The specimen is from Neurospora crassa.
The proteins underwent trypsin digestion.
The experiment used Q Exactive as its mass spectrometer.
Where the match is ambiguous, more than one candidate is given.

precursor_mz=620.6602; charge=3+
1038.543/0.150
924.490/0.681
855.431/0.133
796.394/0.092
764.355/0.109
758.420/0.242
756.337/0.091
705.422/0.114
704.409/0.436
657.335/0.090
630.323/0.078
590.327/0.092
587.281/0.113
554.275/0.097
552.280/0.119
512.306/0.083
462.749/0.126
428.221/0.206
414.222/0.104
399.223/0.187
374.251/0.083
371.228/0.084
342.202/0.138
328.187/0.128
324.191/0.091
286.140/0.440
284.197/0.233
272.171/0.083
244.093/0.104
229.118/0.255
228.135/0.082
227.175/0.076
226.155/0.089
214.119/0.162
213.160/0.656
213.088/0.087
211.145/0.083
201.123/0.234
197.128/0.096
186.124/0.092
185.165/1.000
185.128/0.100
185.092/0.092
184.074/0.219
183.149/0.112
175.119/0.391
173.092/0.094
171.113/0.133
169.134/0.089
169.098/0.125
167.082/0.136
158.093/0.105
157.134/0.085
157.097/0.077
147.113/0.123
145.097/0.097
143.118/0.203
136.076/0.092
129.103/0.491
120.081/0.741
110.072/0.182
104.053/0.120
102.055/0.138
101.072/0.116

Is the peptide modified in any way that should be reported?
Yes. What should be reported: phosphorylation on S10.

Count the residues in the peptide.
17 residues in total.

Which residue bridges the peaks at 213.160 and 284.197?
Between the peaks lies a gap of 71.037, matching alanine (A), for which the residue mass is 71.037.

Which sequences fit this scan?
VLAVDLLNPS[Phospho]PASEARK
Est. probability: 0.99
Could also be: nothing close

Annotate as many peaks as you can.
| m/z | ion |
|---|---|
| 147.113 | y1 |
| 374.251 | y3 |
| 590.327 | y5 |
| 758.420 | y7 |
| 213.160 | b2 |
| 284.197 | b3 |
| 129.103 | y1-H2O |
| 414.222 | y8-H3PO4++ |
| 924.490 | y9-H3PO4 |
| 462.749 | y9-H3PO4++ |
| 1038.543 | y10-H3PO4 |
| 185.165 | a2 |
| 286.140 | internal AVD |
| 328.187 | internal VDL |
| 342.202 | internal DLL |
| 399.223 | internal LAVD |
| 102.055 | immonium E |

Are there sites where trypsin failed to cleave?
1, C-terminal to R16.

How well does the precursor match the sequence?
+1.8 ppm, based on a calculated m/z of 620.6591.

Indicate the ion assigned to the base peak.
The ion observed at m/z 185.165 is a2. It represents the first 2 residues (VL), charge 1+, minus CO.

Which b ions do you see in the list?
b2 and b3.